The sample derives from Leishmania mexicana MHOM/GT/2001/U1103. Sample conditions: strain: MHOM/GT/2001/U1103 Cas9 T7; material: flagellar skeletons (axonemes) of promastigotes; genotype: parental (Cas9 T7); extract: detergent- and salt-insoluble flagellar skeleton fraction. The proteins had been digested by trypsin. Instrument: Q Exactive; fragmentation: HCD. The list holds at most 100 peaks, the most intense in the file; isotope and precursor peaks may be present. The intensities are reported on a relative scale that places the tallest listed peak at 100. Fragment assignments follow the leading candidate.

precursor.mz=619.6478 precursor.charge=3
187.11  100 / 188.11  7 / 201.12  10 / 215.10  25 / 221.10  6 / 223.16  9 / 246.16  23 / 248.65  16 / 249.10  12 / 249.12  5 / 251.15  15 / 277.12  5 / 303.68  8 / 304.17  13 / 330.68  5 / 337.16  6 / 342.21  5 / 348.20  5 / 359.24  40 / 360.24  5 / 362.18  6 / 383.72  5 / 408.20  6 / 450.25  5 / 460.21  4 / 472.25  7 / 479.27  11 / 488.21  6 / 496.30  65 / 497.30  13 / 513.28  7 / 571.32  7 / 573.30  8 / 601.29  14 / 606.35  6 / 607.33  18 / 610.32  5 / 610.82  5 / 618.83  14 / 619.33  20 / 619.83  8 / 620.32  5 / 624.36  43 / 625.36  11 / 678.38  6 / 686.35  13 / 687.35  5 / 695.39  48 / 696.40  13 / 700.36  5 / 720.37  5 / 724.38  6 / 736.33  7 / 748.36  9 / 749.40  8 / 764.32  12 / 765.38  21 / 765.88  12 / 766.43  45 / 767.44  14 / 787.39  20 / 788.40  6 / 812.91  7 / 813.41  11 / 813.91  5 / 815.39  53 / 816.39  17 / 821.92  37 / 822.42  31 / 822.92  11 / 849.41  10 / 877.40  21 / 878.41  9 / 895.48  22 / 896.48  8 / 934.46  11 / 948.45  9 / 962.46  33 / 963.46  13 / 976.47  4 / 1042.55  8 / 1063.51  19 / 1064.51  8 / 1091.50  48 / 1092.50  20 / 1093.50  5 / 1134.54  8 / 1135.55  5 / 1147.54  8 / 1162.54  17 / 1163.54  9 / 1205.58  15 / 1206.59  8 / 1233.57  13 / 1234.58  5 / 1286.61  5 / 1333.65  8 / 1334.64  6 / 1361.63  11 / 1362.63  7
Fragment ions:
y2 +AR	246.16
y3 +L	359.24
y4 +H	496.30
y4^2	248.65
y5 +Q	624.36
y6 +A	695.39
y6^2	348.20
y7 +A	766.43
y7^2	383.72
y8 +E	895.48
y9 +F	1042.55
y11 +DE	1286.61
y13^2 +SR	765.38
y14^2 +L	821.92
b2 +DV	215.10
b5 +LSR	571.32
b6 +D	686.35
b7 +E	815.39
b7^2	408.20
b8 +F	962.46
b9 +E	1091.50
b10 +A	1162.54
b11 +A	1233.57
b12 +Q	1361.63
y3-17	342.21
y4-17	479.27
y5-17	607.33
y5-17^2	304.17
y7-17	749.40
y14-18^2	812.91
y14-17^2	813.41
a2	187.11
a7	787.39
a8	934.46
a9	1063.51
a10	1134.54
a11	1205.58
a12	1333.65
internal LS	201.12
internal HL-28	223.16
internal EF-28	249.12
internal HL	251.15
internal EF	277.12
internal AQH	337.16
internal AQHL	450.25
internal LSRD	472.25
internal SRDE	488.21
a2 13C	188.11
y3 13C	360.24
y4 13C	497.30
y5 13C	625.36
b6 13C	687.35
y6 13C	696.40
y13^2 13C	765.88
y7 13C	767.44
a7 13C	788.40
y14-17^2 13C	813.91
b7 13C	816.39
y14^2 13C	822.42
y14^2 13C2	822.92
y8 13C	896.48
b8 13C	963.46
a9 13C	1064.51
b9 13C	1092.50
b9 13C2	1093.50
a10 13C	1135.55
b10 13C	1163.54
a11 13C	1206.59
b11 13C	1234.58
a12 13C	1334.64
b12 13C	1362.63
Assignment: DVLSRDEFEAAQHLAR, near certain, 99%
PTMs: none
Precursor error: +2.1 ppm
Share of listed intensity explained: 83%
Backbone bonds with an ion: 12 of 15
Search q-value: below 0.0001
Order not fixed by the main ion series: D1-V2, S4-R5, A15-R16